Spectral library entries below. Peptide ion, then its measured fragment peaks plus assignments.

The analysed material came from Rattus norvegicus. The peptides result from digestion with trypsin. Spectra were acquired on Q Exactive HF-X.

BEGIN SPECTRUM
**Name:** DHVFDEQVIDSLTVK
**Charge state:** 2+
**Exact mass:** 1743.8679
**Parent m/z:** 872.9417
# Ion m/z|Relative intensity|label
225.100|10|a2+
235.080|7|b2-H2O+
236.070|9|
237.130|2|
246.180|6|y2+
253.090|100|b2+
254.100|10|
260.200|3|
306.150|2|
316.150|2|int(IDS)
334.150|8|b3-H2O+
347.230|9|y3+
352.160|48|b3+
373.130|3|
397.150|3|
399.190|2|
415.160|3|
441.210|2|
460.310|3|y4+
470.330|5|
472.200|3|int(DEQV)
485.720|2|b8++
486.200|4|
499.230|5|b4+
520.210|3|
547.340|12|y5+
548.350|3|
614.260|5|b5+
619.270|5|
662.370|8|y6+
743.290|4|b6+
775.460|6|y7+
970.420|9|b8+
1002.600|3|y9+
1083.530|4|b9+
1131.630|5|y10+
1198.530|2|b10+
1246.650|7|y11+
1393.720|15|y12+
1492.790|6|y13+
END SPECTRUM
Match confidence: high, 99%

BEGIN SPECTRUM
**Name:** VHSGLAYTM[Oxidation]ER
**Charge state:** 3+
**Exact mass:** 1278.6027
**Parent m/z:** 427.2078
# Ion m/z|Relative intensity|label
207.110|10|
209.140|11|a2+
214.240|15|
220.110|23|
225.100|15|int(HS)
233.640|9|
237.130|67|b2+
258.140|15|
304.160|28|y2+
313.200|9|
324.170|9|b3+
349.150|11|y5-H2O++
360.170|9|
363.180|14|b4-H2O+
366.850|11|
381.190|18|b4+
387.200|39|y3-CH4SO+
395.200|24|int(HSGL)
409.220|9|
451.200|42|y3+
466.230|10|
466.280|14|a5+
470.240|9|
476.260|9|b5-H2O+
480.260|9|
488.250|100|
494.270|49|b5+
535.240|9|
537.310|17|a6+
547.300|20|b6-H2O+
552.240|88|y4+
553.250|18|b10++
562.230|9|
565.310|61|b6+
633.300|22|
651.310|35|y5-CH4SO+
697.290|16|y5-H2O+
704.330|16|
715.310|20|y5+
768.330|9|y6-H2O+
END SPECTRUM
Match confidence: high, 99%

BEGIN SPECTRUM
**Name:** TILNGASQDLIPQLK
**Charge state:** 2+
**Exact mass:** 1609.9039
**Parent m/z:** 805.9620
# Ion m/z|Relative intensity|label
201.120|20|
215.140|31|b2+
216.100|4|int(SQ)
216.140|3|
219.110|7|
226.120|19|int(PQ)
228.130|5|
229.120|14|int(DL)
230.120|4|
243.110|3|int(NGA)
260.200|10|y2+
285.160|4|
293.110|4|
311.170|5|
328.220|4|b3+
339.200|11|
342.200|3|
439.220|4|
444.210|3|int(SQDL)
450.270|3|
485.310|100|y4+
554.250|3|
555.250|3|
596.330|4|
598.390|7|y5+
669.280|3|
676.350|3|
782.370|3|
826.510|5|y7+
910.490|4|
947.570|4|
1038.530|3|
1041.600|9|y9+
1096.480|4|
1167.520|4|
1169.660|6|y11+
1170.640|3|
1268.550|3|
1283.690|5|y12+
1396.780|4|y13+
END SPECTRUM
Match confidence: high, 99%

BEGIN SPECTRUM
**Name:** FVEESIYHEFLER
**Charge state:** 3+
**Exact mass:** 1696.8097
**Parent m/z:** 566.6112
# Ion m/z|Relative intensity|label
201.120|3|
209.160|7|
219.150|19|a2+
220.150|3|
228.160|1|
229.120|2|
231.100|2|
241.080|2|
247.140|4|b2+
259.090|2|
267.110|1|
301.130|3|
310.100|2|
322.250|10|
328.110|5|
339.280|1|
341.240|2|
346.120|3|
395.190|1|
415.710|6|y6++
430.170|1|int(YHE)
435.330|20|
436.340|3|
441.200|2|
453.340|8|
497.240|3|y7++
497.750|2|
548.420|100|
564.320|5|y4+
597.300|3|y9++
661.820|2|y10++
662.320|2|y10++ isotope
693.350|10|y5+
717.340|3|y11-H2O++
726.340|3|y11++
830.420|12|y6+
831.410|6|
993.480|11|y7+
1106.560|1|y8+
1193.590|3|y9+
END SPECTRUM
Match confidence: high, 99%

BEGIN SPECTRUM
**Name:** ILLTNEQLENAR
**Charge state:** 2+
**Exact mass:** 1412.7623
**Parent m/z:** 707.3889
# Ion m/z|Relative intensity|label
227.180|71|
233.130|14|
258.140|59|
263.070|14|
263.100|25|
276.160|88|
341.680|54|
360.200|17|y3+
391.180|60|
392.150|22|
416.260|22|
433.210|35|
440.200|14|
463.180|22|
489.240|18|y4+
500.250|41|
523.190|20|
538.250|83|
545.300|52|
553.230|17|
562.250|16|
583.280|17|
602.330|23|y5+
609.290|40|
647.280|63|
664.670|15|
665.010|17|
682.360|100|
686.340|21|
690.350|18|
730.380|23|y6+
781.430|75|
859.420|21|y7+
880.510|26|
973.470|38|y8+
1066.560|23|
1074.520|70|y9+
1075.510|27|
1105.470|16|
1187.600|51|y10+
END SPECTRUM
Match confidence: high, 99%

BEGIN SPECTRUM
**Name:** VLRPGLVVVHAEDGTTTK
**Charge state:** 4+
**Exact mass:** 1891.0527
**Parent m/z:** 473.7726
# Ion m/z|Relative intensity|label
200.140|25|
201.120|23|
216.100|62|
221.130|28|
237.130|17|
242.110|18|
248.160|25|y2+
274.140|22|
287.140|21|
302.100|27|int(EDG)
302.190|21|
304.720|21|
375.230|36|
480.220|83|y9++
480.730|33|
485.310|35|
504.280|42|
507.280|33|y5+
523.340|53|b5+
529.760|22|y10++
560.650|22|y16+++
598.340|44|y17+++
608.420|41|
636.420|100|b6+
660.380|61|
707.500|22|a7+
731.430|21|
734.390|18|
735.490|43|b7+
747.440|26|
751.350|33|y7+
759.450|18|
788.450|35|
806.570|23|
822.380|64|y8+
823.400|22|
834.550|48|b8+
835.570|23|
845.460|20|
959.450|32|y9+
END SPECTRUM
Match confidence: high, 99%